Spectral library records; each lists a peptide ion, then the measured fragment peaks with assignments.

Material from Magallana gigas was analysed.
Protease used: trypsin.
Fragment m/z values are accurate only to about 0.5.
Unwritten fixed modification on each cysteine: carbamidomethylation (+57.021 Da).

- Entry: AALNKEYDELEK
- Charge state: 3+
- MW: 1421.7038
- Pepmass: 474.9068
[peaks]
"233.22","3"
"246.26","2"
"387.90","3"
"427.77","5"
"440.04","3"
"453.46","3"
"456.40","4"
"457.37","5"
"459.50","3"
"462.27","5"
"463.19","8"
"465.11","15"
"465.97","12"
"466.96","4"
"468.08","8"
"511.71","4"
"512.34","2"
"518.31","3"
"542.06","4"
"557.32","3"
"559.56","3"
"561.60","3"
"584.41","15" "y9²⁺"
"588.47","3"
"590.53","6"
"597.08","4"
"603.53","7"
"604.50","3"
"605.63","3"
"611.17","2"
"612.19","4"
"632.42","3"
"633.33","4" "y5"
"641.02","100" "y10²⁺"
"641.91","4"
"653.98","2"
"659.58","2"
"676.59","9" "y11²⁺"
"688.39","7"
"689.36","3"
END
Estimated probability: 0.98

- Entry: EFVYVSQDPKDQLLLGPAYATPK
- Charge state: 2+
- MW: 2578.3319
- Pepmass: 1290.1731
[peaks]
"539.09","5" "b4"
"593.30","6"
"610.39","5" "a5"
"620.29","5" "b5-H2O"
"747.34","9" "y7"
"804.40","33" "y8"
"805.35","7" "y8 M+1"
"806.48","6"
"808.52","9"
"917.46","11" "y9"
"923.53","4"
"968.44","12" "b8"
"971.52","6" "y18²⁺"
"1012.15","5" "y19-H2O²⁺"
"1021.11","5" "y19²⁺"
"1030.54","15" "y10"
"1031.63","4" "y10 M+1"
"1102.74","7" "y20²⁺"
"1125.58","5" "y11-H2O"
"1143.60","7" "y11"
"1151.99","5" "y21²⁺"
"1196.54","4"
"1241.29","5"
"1267.84","4"
"1271.79","20" "y12"
"1272.62","15" "y12 M+1"
"1308.67","4" "b11"
"1368.73","6" "y13-H2O"
"1386.76","6" "y13"
"1594.96","5" "y15-NH3"
"1611.85","100" "y15"
"1612.84","55" "y15 M+1"
"1662.90","5" "b14"
"1726.91","11" "y16"
"1727.97","4" "y16 M+1"
"1758.84","5" "b15-NH3"
"1775.97","16" "b15"
"1777.04","11" "b15 M+1"
"1942.61","11"
"1943.54","5"
END
Estimated probability: 0.99

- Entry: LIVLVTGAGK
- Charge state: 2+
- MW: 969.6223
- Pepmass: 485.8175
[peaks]
"199.13","20" "a2"
"227.17","28" "b2"
"326.32","13" "b3"
"332.21","10" "y4"
"372.71","8" "y8²⁺"
"400.89","3"
"411.33","4" "a4"
"415.47","3"
"433.30","13" "y5"
"436.65","5"
"439.35","11" "b4"
"450.51","3"
"458.26","5"
"464.81","14"
"466.12","3"
"467.34","6"
"468.28","11"
"469.25","4"
"471.45","6"
"472.52","3"
"473.29","4"
"474.02","5"
"476.42","41" "p-H2O²⁺"
"477.29","10"
"478.46","3"
"500.18","3"
"504.13","4"
"532.28","23" "y6"
"533.46","3" "y6 M+1"
"538.37","8" "b5"
"597.53","4"
"606.61","7"
"618.62","3"
"621.33","4" "b6-H2O"
"639.41","7" "b6"
"645.39","27" "y7"
"646.41","5" "y7 M+1"
"744.45","100" "y8"
"745.43","17" "y8 M+1"
"767.43","4" "b8"
END
Estimated probability: 0.99

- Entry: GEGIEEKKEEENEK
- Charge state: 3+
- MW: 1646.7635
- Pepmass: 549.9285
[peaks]
"187.02","4" "b2"
"244.06","3" "b3"
"329.24","4"
"475.92","4"
"486.31","5" "b5"
"487.97","36" "y12³⁺"
"488.68","5"
"492.13","5"
"497.38","7"
"500.26","4"
"501.41","5"
"505.37","3"
"517.32","14" "y8²⁺"
"518.33","4"
"523.76","11"
"524.94","7"
"525.76","3"
"531.12","12" "y13³⁺"
"532.21","18"
"533.25","3"
"538.22","33"
"540.42","21"
"541.17","10"
"541.78","5"
"572.90","5"
"581.87","7" "y9²⁺"
"637.39","14" "y10-H2O²⁺"
"646.48","25" "y10²⁺"
"647.32","6"
"673.44","5"
"702.94","7" "y11²⁺"
"722.43","8"
"723.41","4"
"730.29","4"
"731.51","100" "y12²⁺"
"732.35","22"
"751.22","3"
"751.96","4"
"760.53","5"
"777.28","3" "y6"
END
Estimated probability: 0.99

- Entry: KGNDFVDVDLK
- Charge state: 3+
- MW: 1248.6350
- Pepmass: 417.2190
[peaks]
"215.09","9"
"267.64","15"
"281.69","11" "b5²⁺"
"288.25","5"
"295.22","14" "y5²⁺"
"317.30","8"
"322.35","3"
"330.27","5"
"331.28","51" "b6²⁺"
"344.80","24" "y6²⁺"
"375.37","9" "y3"
"380.06","3"
"388.64","7" "b7²⁺"
"389.36","3"
"397.32","4"
"399.27","12"
"400.29","4"
"401.95","3"
"408.34","37"
"409.29","3"
"410.61","3"
"474.23","12" "y4"
"489.52","8"
"493.92","11"
"495.84","6" "b9²⁺"
"504.31","6"
"509.22","4"
"525.32","6"
"526.29","3"
"553.98","4"
"562.21","59" "b5"
"563.19","8" "b5 M+1"
"589.26","100" "y5"
"590.25","14" "y5 M+1"
"619.28","15"
"620.31","4"
"661.31","11" "b6"
"688.36","30" "y6"
"689.39","5" "y6 M+1"
"734.33","6"
END
Estimated probability: 0.99